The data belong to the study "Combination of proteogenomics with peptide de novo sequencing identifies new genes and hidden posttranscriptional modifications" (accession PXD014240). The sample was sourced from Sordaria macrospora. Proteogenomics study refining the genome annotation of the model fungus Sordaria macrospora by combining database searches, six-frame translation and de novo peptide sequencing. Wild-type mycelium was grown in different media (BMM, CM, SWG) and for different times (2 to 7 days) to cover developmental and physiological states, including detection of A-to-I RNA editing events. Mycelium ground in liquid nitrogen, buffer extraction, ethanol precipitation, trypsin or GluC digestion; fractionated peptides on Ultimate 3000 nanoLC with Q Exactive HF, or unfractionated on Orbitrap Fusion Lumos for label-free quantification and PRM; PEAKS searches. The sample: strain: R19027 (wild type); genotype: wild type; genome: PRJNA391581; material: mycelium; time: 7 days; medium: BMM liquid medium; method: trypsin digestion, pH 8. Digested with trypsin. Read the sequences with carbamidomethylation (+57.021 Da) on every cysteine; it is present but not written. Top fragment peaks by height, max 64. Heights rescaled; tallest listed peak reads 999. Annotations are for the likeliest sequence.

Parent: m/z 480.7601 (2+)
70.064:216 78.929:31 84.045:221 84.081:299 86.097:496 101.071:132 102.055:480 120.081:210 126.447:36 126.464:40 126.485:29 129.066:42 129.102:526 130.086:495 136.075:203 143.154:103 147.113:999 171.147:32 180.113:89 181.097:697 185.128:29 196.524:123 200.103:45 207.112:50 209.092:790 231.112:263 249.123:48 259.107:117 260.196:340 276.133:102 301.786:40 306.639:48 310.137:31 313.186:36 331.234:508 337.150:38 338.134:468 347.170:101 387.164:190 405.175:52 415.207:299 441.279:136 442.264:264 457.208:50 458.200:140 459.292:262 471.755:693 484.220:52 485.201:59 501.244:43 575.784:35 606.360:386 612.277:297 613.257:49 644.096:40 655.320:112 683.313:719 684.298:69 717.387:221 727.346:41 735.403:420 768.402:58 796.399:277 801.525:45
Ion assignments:
- y1, 147.113
- y2, 260.196
- y3, 331.234
- y4, 459.292
- y5, 606.360
- y6, 735.403
- y1-H2O, 129.102
- y1-NH3, 130.086
- y4-H2O, 441.279
- y4-NH3, 442.264
- y6-H2O, 717.387
- b2-NH3, 209.092
- b3-H2O, 337.150
- b3-NH3, 338.134
- b4-H2O, 484.220
- b4-NH3, 485.201
- b5-H2O, 612.277
- b5-NH3, 613.257
- b6-H2O, 683.313
- b6-NH3, 684.298
- b7-H2O, 796.399
- a1, 101.071
- prec-H2O++, 471.755
- int AL, 185.128
- int QA, 200.103
- int FQ, 276.133
- int QAL, 313.186
- int FQA, 347.170
- int EFQ-H2O, 387.164
- int EFQ, 405.175
- immonium P, 70.064
- immonium E-H2O, 84.045
- immonium K-NH3, 84.081
- immonium L/I, 86.097
- immonium E, 102.055
- immonium F, 120.081
Candidate: QPEFQALK
How sure: 99%
Formula: C44H69N11O13
Monoisotopic mass: 959.5076 Da
Bonds covered: 6 of 7
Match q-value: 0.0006
Protein: Histone acetyltransferase type B catalytic subunit (SMACR_08892, A0A8S9A613)
Residues: 305-312
Observed mass: 959.506 Da
Residues the ladder does not order: Q1-P2